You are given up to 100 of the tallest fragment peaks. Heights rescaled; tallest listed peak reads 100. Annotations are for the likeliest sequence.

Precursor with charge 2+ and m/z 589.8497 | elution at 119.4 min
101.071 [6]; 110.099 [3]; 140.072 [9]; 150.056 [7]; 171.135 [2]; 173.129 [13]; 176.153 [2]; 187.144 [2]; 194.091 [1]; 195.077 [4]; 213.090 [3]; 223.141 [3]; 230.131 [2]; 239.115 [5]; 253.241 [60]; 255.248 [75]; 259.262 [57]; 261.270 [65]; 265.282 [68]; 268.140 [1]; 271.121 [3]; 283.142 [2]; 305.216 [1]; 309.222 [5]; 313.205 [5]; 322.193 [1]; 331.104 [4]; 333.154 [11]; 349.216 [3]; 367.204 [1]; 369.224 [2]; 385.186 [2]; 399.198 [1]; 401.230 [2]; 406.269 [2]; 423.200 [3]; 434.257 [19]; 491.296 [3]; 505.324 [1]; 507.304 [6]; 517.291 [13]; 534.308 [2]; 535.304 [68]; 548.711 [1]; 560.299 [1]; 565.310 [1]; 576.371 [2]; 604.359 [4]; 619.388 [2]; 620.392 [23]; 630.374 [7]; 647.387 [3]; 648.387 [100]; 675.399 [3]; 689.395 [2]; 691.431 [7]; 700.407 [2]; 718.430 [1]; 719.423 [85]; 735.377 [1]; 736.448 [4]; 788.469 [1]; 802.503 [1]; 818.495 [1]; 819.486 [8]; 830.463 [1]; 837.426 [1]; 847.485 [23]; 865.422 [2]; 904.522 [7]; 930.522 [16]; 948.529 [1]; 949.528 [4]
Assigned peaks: 434.257 is b1; 535.304 is b2; 648.387 is b3; 719.423 is b4; 847.485 is b5; 948.529 is b6; 517.291 is b2-H2O; 630.374 is b3-H2O; 830.463 is b5-NH3; 930.522 is b6-H2O; 507.304 is a2; 620.392 is a3; 691.431 is a4; 819.486 is a5; 101.071 is Q immonium; 305.216 is intact tag
Likeliest peptide: (tmtpro)-ETLAQTVL
Reliability: 0.95
PTMs: a TMTpro tag on the N-terminus; Elemental formula: C46[13C]7H92N10[15N]2O17; Backbone bonds with an ion: 6 of 7; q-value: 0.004; Protein: Copine-1 (LOC100756430, A0A9J7H1G1); Protein positions: 1421-1428; Organism: Cricetulus griseus; Stretches of unproven order: V7-L8

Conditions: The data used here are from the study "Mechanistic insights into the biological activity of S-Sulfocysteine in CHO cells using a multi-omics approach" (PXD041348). Species: Cricetulus griseus. Recorded for this sample: run type: fraction series; strain: CHO-K1 GS; material: cells; extract: tryptic peptides, high pH reversed-phase fraction; fraction: fraction 2. Proteins were digested with trypsin. The instrument used was timsTOF Pro.